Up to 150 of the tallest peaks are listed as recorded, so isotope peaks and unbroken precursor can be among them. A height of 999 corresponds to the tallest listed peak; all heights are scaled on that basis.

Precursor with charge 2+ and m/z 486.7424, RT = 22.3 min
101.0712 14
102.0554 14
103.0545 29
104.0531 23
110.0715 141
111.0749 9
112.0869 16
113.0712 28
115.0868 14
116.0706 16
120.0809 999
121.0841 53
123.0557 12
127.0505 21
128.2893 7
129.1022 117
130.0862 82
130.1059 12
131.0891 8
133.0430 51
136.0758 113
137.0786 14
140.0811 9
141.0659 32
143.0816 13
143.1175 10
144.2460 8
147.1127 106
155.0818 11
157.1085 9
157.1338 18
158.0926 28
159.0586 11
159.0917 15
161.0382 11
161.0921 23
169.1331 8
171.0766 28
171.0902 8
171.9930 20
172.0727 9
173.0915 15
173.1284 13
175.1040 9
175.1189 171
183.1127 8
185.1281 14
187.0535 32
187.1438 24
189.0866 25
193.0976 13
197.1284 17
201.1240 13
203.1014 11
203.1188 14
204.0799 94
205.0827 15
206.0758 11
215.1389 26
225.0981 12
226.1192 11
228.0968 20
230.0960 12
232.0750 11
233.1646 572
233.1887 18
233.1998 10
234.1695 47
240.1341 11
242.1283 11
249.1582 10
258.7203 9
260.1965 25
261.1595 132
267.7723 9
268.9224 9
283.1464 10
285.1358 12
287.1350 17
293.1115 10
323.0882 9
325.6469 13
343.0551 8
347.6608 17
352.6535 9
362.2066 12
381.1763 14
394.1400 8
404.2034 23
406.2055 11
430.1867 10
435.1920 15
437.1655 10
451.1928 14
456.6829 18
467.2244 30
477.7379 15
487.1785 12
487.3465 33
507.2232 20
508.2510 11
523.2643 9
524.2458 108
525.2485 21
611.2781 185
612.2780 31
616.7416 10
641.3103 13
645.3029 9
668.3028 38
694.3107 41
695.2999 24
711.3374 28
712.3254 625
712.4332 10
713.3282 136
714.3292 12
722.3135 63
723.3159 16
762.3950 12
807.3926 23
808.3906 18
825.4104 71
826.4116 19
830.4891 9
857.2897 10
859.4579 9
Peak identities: 112.0869 -> imm. R-NH3, 120.0809 -> imm. F, 121.0841 -> imm. F isotope, 136.0758 -> imm. Y, 137.0786 -> imm. Y isotope, 157.1085 -> y1-H2O, 158.0926 -> y1-NH3, 161.0921 -> int. TS-CO, 171.0766 -> int. TS-H2O, 175.1189 -> y1, 187.1438 -> int. LT-CO, 189.0866 -> int. TS, 197.1284 -> int. LT-H2O, 215.1389 -> int. LT, 233.1646 -> a2, 234.1695 -> a2 isotope, 261.1595 -> b2, 287.1350 -> y2-NH3, 293.1115 -> int. YQ[+0.9840], 347.6608 -> y6-H2O++, 362.2066 -> b3, 404.2034 -> y7-H2O++, 437.1655 -> int. SGYQ[+0.9840], 467.2244 -> y3, 477.7379 -> prec-H2O++, 507.2232 -> y4-NH3, 524.2458 -> y4, 525.2485 -> y4 isotope, 611.2781 -> y5, 612.2780 -> y5 isotope, 694.3107 -> y6-H2O, 695.2999 -> y6-NH3, 712.3254 -> y6, 713.3282 -> y6 isotope, 714.3292 -> y6 2nd isotope, 807.3926 -> y7-H2O, 808.3906 -> y7-H2O isotope, 825.4104 -> y7, 826.4116 -> y7 isotope
Putative peptide: FLTSGYQ[+0.9840]R - high
Modifications: deamidation on Q7 | Molecular formula: C44H65N11O14 | Calculated monoisotopic mass: 971.4712 Da | Share of listed intensity explained: 68% | Cleavages seen: 6 of 7 | Precursor neutral mass: 971.470 Da | Order not fixed by the main ion series: Y6-Q7

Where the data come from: Derived from Salmo salar. Experimental condition: material: blood serum. Protease for the digest: trypsin. Which instrument and fragmentation? Q Exactive and HCD.